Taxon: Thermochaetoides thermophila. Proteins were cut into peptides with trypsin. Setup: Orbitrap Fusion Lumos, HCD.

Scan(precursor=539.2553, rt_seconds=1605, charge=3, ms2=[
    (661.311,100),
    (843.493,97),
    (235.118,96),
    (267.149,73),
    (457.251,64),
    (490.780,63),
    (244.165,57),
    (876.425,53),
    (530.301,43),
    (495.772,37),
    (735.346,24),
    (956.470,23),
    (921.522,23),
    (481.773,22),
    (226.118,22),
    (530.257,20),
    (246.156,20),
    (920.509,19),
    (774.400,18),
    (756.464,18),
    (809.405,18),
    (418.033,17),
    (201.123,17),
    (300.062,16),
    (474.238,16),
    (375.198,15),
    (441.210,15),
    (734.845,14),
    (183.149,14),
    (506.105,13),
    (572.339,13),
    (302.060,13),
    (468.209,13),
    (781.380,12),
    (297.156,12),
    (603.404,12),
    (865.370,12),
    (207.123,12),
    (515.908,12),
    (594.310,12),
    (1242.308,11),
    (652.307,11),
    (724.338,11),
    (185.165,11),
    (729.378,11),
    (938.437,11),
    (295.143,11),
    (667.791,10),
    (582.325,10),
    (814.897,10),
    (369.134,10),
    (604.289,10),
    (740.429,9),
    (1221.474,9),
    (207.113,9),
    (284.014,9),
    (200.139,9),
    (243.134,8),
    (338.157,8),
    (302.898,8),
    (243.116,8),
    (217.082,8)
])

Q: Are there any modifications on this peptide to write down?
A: None.

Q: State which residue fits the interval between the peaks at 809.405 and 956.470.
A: They sit 147.065 apart, and that matches phenylalanine (F) (residue mass 147.068).

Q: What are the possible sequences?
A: FFGGGGHFNTHPGQR
How sure: 99%
Not ruled out: none found

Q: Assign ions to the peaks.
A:
- a2, 267.149
- b2, 295.143
- y13^3+, 441.210
- y4, 457.251
- y5, 594.310
- y11^2+, 604.289
- y13-H2O^2+, 652.307
- y13^2+, 661.311
- y14^2+, 734.845
- y14^2+ 13C, 735.346
- y7, 809.405
- y8, 956.470